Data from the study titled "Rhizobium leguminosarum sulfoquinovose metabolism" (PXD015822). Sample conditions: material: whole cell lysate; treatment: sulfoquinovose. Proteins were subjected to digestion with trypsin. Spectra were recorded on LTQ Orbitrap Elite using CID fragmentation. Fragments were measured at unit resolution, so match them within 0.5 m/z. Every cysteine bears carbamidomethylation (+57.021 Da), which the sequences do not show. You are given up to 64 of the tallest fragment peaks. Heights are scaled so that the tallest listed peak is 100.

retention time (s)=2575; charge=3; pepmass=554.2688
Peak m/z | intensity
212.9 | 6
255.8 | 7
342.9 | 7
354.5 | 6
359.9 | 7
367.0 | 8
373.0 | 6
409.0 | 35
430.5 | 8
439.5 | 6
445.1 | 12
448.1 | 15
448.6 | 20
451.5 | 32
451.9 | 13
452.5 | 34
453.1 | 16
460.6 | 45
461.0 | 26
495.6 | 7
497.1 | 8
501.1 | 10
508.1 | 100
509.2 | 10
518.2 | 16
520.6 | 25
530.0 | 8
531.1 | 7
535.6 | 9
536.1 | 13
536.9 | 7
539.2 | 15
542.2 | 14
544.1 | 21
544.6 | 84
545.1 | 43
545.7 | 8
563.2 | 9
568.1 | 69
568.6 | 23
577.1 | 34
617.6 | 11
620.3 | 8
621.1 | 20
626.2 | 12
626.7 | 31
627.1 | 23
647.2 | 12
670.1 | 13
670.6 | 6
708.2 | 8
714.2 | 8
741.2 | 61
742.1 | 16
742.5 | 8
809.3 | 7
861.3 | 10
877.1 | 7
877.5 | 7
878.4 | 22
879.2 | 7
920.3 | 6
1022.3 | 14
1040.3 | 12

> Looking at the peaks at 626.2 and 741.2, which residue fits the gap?
Taking the difference yields 115.0, in agreement with aspartate (D), residue mass 115.0.

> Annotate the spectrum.
y3 409.0, y4 508.1, y5 621.1, y6 708.2, y6++ 354.5, y8 920.3, y8++ 460.6, y9++ 518.2, b3 342.9, b5 539.2, b6 626.2, b7 741.2, b10 1040.3, b10++ 520.6, b11++ 577.1, b12++ 626.7, b13++ 670.1, b10-H2O 1022.3, b11-H2O++ 568.1, y4 iso1 509.2, b7 iso1 742.1

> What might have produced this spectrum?
RGEPVSDPDSIVSM[Oxidation]R (0.99)

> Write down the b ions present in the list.
b3, b5, b6, b7, b10, b11, b12 and b13.

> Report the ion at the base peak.
It is y4 at m/z 508.1: the last 4 residues (VSMR), charge 1+.

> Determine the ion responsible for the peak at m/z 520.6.
The annotation at m/z 520.6 is b10++, which stands for the first 10 residues (RGEPVSDPDS), charge 2+.

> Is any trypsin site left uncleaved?
No cut occurred after R1, so the count is 1.